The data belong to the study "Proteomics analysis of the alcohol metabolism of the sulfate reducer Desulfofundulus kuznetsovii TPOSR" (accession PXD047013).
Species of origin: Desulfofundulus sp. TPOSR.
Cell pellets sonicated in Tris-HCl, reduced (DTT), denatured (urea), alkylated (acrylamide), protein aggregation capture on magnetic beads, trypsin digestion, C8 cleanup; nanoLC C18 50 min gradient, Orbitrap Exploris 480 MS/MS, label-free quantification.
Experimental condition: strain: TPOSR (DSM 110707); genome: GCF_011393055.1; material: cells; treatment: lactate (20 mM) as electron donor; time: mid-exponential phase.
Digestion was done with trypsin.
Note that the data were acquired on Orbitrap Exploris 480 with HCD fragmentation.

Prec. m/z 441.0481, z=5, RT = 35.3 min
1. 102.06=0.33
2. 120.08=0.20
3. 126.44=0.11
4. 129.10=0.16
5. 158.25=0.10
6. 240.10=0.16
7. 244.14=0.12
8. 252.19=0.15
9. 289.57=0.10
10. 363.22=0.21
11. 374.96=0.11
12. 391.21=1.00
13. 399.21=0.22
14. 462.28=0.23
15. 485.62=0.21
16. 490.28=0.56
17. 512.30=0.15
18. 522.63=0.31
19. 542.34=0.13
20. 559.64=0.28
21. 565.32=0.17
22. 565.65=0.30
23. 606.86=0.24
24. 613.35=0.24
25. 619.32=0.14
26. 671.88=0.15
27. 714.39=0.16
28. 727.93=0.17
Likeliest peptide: RSFVEQLEEKLKTTISHR
Probability correct: 0.99
PTMs: none | Chemical formula: C96H161N29O30 | Calculated monoisotopic mass: 2200.1964 Da | Error: +3.5 ppm | Share of listed intensity explained: 67% | Bonds covered: 11 of 17 | Protein match: CRISPR-associated endonuclease Cas1 (cas1, A0A1M6MFC4) | Position in protein: 278-295 | Observed mass: 2200.204 Da | Order not shown by the fragments: R1-S2, L7-E8, K10-K12, S16-R18
Fragment assignments:
102.06 immonium E
120.08 immonium F
244.14 b2
363.22 a3
391.21 b3
399.21 y3
462.28 a4
485.62 y12+++
490.28 b4
512.30 y4
542.34 y9++
606.86 y10++
613.35 y5
619.32 b5
714.39 y6
727.93 y12++